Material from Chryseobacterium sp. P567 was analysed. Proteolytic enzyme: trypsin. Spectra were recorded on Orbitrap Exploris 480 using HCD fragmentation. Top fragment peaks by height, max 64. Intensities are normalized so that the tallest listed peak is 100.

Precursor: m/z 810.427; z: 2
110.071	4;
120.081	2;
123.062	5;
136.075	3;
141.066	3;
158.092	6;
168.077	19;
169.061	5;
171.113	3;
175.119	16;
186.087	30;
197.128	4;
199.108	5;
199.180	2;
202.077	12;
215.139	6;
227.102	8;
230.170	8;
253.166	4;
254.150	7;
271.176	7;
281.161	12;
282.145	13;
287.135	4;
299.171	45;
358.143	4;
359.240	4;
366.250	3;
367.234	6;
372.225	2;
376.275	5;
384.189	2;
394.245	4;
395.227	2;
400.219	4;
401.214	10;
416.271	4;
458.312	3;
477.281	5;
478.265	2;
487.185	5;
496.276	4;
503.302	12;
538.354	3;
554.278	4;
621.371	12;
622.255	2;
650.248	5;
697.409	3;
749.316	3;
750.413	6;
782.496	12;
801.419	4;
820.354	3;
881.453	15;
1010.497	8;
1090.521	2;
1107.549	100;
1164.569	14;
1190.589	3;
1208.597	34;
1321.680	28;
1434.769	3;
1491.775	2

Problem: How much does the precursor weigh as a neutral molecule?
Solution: Result 1618.839 Da; calc: (m/z − 1.00728) × 2.

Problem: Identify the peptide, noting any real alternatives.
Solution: QGIITPEMEYVAIR
Certainty: 0.99

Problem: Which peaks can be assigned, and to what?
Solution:
1107.549: y9
299.171: b3
1208.597: y10
186.087: b2
1321.680: y11
168.077: b2-18
175.119: y1
881.453: y7
282.145: b3-17
281.161: b3-18
621.371: y5
1010.497: y8
227.102: PE internal
271.176: a3
215.139: IT internal
750.413: y6
158.092: a2
487.185: PEME internal
199.108: TP internal
169.061: b2-17
650.248: PEMEY internal
394.245: b4-18
359.240: y3
496.276: b5-17
801.419: prec-18^2
197.128: IT-18 internal
358.143: PEM internal
554.278: y9^2
749.316: PEMEYV internal
1434.769: y12
458.312: y4
171.113: GI internal
1190.589: y10-18
136.075: Imm-Y
1090.521: y9-17
1491.775: y13
395.227: b4-17

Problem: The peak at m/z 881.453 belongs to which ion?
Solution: The identity of the m/z 881.453 peak is y7: the last 7 residues (MEYVAIR), charge 1+.